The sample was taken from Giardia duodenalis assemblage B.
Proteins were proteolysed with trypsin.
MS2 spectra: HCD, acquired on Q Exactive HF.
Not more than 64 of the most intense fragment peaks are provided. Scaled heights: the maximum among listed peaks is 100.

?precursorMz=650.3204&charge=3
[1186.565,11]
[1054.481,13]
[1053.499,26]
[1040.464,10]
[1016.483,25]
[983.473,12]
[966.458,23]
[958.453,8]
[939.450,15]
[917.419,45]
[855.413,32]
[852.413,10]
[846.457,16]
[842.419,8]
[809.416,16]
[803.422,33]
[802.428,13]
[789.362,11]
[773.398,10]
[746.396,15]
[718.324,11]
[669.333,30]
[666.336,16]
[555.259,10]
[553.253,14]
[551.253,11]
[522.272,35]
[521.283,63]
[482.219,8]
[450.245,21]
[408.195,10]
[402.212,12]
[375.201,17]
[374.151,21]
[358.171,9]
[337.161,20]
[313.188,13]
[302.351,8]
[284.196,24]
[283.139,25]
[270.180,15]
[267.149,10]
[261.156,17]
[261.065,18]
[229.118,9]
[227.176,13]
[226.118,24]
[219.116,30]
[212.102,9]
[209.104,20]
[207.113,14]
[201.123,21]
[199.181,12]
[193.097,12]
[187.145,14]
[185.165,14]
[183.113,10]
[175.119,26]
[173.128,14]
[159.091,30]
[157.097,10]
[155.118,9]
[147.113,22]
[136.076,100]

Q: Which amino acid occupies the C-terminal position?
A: Lysine, i.e. K.

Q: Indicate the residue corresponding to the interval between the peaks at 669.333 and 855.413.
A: The gap equals 186.080 and corresponds to tryptophan (W), which has a residue mass of 186.079.

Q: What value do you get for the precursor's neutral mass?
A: The calculation (m/z − 1.00728) × 3 returns 1947.939 Da.

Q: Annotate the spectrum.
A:
- 147.113: y1 +K
- 261.156: y2 +N
- 375.201: y3 +N
- 522.272: y4 +F
- 669.333: y5 +F
- 855.413: y6 +W
- 983.473: y7 +Q
- 939.450: y15 2+
- 209.104: b2 +AH
- 337.161: b3 +Q
- 450.245: b4 +L
- 521.283: b5 +A
- 746.396: b7 +PQ
- 803.422: b8 +G
- 402.212: b8 2+
- 358.171: y3-NH3
- 966.458: y7-NH3
- 226.118: int(PQ)
- 283.139: int(PQG)
- 313.188: int(QLA)
- 136.076: Y immonium
- 159.091: W immonium

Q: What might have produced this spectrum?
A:
- AHQLAPQGYQWFFNNK - 0.99

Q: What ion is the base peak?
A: The ion Y immonium gives the peak at m/z 136.076; it corresponds to the immonium ion of tyrosine.

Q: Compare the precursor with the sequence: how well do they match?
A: The m/z should be 650.3199 in theory, so the error is +0.7 ppm.

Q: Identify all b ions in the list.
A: b2, b3, b4, b5, b7 and b8.

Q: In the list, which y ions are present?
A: y1, y2, y3, y4, y5, y6, y7 and y15.